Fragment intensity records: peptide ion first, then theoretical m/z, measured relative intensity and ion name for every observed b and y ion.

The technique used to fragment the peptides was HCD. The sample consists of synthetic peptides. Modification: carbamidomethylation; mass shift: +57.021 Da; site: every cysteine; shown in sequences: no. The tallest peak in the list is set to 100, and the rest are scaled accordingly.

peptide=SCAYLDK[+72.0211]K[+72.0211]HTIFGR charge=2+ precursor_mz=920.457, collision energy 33
1. 175.119 [77.44] [y1]
2. 232.140 [15.92] [y2]
3. 379.209 [61.38] [y3]
4. 492.293 [23.57] [y4]
5. 593.341 [41.33] [y5]
6. 679.875 [12.40] [y10++]
7. 730.399 [60.69] [y6]
8. 930.516 [41.53] [y7]
9. 1130.632 [29.64] [y8]
10. 1245.659 [100.00] [y9]
11. 1358.743 [14.04] [y10]
12. 1521.806 [13.35] [y11]

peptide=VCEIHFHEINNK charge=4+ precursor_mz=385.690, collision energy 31
1. 147.113 [100.00] [y1]
2. 244.645 [0.87] [y4++]
3. 260.106 [40.50] [b2]
4. 261.156 [17.90] [y2]
5. 308.478 [0.92] [b7+++]
6. 375.199 [51.95] [y3]
7. 377.696 [15.09] [y6++]
8. 384.537 [2.15] [y9+++]
9. 389.149 [9.08] [b3]
10. 389.187 [10.99] [b9+++]
11. 451.230 [43.14] [y7++]
12. 462.213 [3.91] [b7++]
13. 480.894 [88.87] [y11+++]
14. 488.283 [68.65] [y4]
15. 502.233 [9.40] [b4]
16. 519.759 [50.29] [y8++]
17. 526.735 [23.38] [b8++]
18. 576.301 [30.20] [y9++]
19. 583.277 [10.92] [b9++]
20. 617.325 [16.00] [y5]
21. 639.292 [12.49] [b5]
22. 754.384 [8.20] [y6]
23. 901.453 [5.54] [y7]

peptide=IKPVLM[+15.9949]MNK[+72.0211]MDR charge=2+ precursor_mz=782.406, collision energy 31
1. 175.119 [41.28] [y1]
2. 242.186 [14.14] [b2]
3. 290.146 [5.31] [y2]
4. 339.239 [2.35] [b3]
5. 421.186 [4.14] [y3]
6. 438.307 [2.68] [b4]
7. 472.259 [1.16] [b8++]
8. 507.214 [0.17] [y7++]
9. 563.756 [13.11] [y8++]
10. 621.302 [4.52] [y4]
11. 637.837 [2.73] [b10++]
12. 661.817 [100.00] [y10++]
13. 725.864 [12.77] [y11++]
14. 735.345 [14.69] [y5]
15. 829.467 [0.20] [b7]
16. 866.386 [11.55] [y6]
17. 943.510 [0.55] [b8]
18. 1013.421 [12.77] [y7]
19. 1126.505 [35.28] [y8]
20. 1225.574 [5.23] [y9]
21. 1322.627 [32.67] [y10]
22. 1389.694 [0.30] [b11]

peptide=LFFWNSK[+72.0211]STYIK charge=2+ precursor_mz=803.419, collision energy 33
1. 147.113 [48.49] [y1]
2. 260.197 [10.46] [y2]
3. 261.160 [100.00] [b2]
4. 408.228 [9.26] [b3]
5. 423.260 [7.29] [y3]
6. 524.308 [12.67] [y4]
7. 611.340 [24.52] [y5]
8. 795.382 [36.99] [b6]
9. 811.456 [11.61] [y6]
10. 898.488 [30.03] [y7]
11. 995.499 [12.40] [b7]
12. 1012.531 [76.56] [y8]
13. 1198.610 [49.76] [y9]
14. 1345.679 [37.30] [y10]

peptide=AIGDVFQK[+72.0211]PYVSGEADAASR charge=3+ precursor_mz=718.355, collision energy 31
1. 175.119 [21.23] [y1]
2. 185.128 [14.92] [b2]
3. 242.150 [9.84] [b3]
4. 333.188 [10.20] [y3]
5. 357.177 [12.07] [b4]
6. 404.225 [24.90] [y4]
7. 456.245 [7.00] [b5]
8. 466.248 [7.48] [b8++]
9. 481.731 [0.93] [y10++]
10. 519.252 [32.13] [y5]
11. 563.262 [0.39] [y11++]
12. 590.289 [35.06] [y6]
13. 596.306 [3.71] [b10++]
14. 603.314 [8.47] [b6]
15. 611.789 [5.41] [y12++]
16. 711.847 [5.19] [y13++]
17. 717.867 [35.57] [b13++]
18. 731.372 [5.43] [b7]
19. 776.353 [28.69] [y8]
20. 849.410 [0.65] [y15++]
21. 863.385 [100.00] [y9]
22. 931.488 [14.93] [b8]
23. 946.457 [1.23] [b18++]
24. 962.454 [20.21] [y10]
25. 1028.541 [0.59] [b9]
26. 1125.517 [6.83] [y11]
27. 1191.604 [11.47] [b10]
28. 1222.570 [22.97] [y12]
29. 1422.686 [0.86] [y13]

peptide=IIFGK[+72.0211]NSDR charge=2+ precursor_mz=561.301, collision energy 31
1. 175.119 [20.34] [y1]
2. 227.175 [26.46] [b2]
3. 290.146 [1.56] [y2]
4. 346.172 [5.22] [y5++]
5. 373.216 [0.84] [b6++]
6. 374.244 [0.53] [b3]
7. 374.683 [0.66] [y6++]
8. 377.178 [4.64] [y3]
9. 431.265 [0.53] [b4]
10. 448.217 [15.25] [y7++]
11. 491.221 [13.81] [y4]
12. 504.759 [1.51] [y8++]
13. 691.337 [6.84] [y5]
14. 748.358 [39.75] [y6]
15. 832.456 [0.08] [b7]
16. 895.427 [100.00] [y7]
17. 947.483 [0.49] [b8]
18. 1008.511 [8.68] [y8]

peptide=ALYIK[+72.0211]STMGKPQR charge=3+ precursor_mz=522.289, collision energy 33
1. 175.119 [14.94] [y1]
2. 185.128 [27.88] [b2]
3. 200.619 [3.92] [y3++]
4. 348.192 [9.01] [b3]
5. 358.697 [3.75] [y6++]
6. 400.230 [61.52] [y3]
7. 409.221 [7.98] [y7++]
8. 452.737 [23.19] [y8++]
9. 528.325 [6.95] [y4]
10. 552.795 [100.00] [y9++]
11. 585.347 [38.18] [y5]
12. 609.337 [45.29] [y10++]
13. 690.869 [40.31] [y11++]
14. 716.387 [23.94] [y6]
15. 747.411 [2.55] [y12++]
16. 817.435 [30.59] [y7]
17. 904.467 [84.13] [y8]
18. 1104.583 [44.56] [y9]
19. 1217.667 [2.13] [y10]